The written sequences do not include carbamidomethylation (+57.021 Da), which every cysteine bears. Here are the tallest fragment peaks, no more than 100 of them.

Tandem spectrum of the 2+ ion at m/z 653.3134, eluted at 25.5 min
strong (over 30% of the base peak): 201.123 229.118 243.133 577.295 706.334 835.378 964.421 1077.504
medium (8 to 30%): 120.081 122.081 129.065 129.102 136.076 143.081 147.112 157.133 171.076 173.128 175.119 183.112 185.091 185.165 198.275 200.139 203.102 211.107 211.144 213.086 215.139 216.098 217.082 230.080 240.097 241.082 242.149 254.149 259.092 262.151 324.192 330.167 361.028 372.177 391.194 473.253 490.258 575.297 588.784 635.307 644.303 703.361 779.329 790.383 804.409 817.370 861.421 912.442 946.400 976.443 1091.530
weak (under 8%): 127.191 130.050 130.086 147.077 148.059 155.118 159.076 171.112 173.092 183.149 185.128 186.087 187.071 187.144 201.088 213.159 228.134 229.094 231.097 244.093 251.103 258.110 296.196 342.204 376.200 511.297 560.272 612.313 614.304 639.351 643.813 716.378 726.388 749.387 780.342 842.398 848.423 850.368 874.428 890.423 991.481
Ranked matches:
#1 EVIEEESVESR (very strong)
PTMs: none
Calculated mass: 1304.6096 Da
Residues whose order the peaks leave open: E1-V2
Labelled peaks: y1 at 175.119 | int. VI-CO at 185.165 | a2 at 201.123 | b2-H2O at 211.107 | int. VI at 213.159 | int. IE-CO at 215.139 | int. ES at 217.082 | b2 at 229.118 | int. EE-CO at 231.097 | int. EE-H2O at 241.082 | int. IE at 243.133 | int. EE at 259.092 | y2 at 262.151 | b3-H2O at 324.192 | b3 at 342.204 | int. IEE at 372.177 | y3 at 391.194 | y4 at 490.258 | y5-NH3 at 560.272 | y5 at 577.295 | prec-H2O 2+ at 644.303 | y6 at 706.334 | y7-H2O at 817.370 | y7 at 835.378 | y8 at 964.421 | y9 at 1077.504

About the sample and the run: Digestion was done with trypsin. Note that fragmentation was by HCD.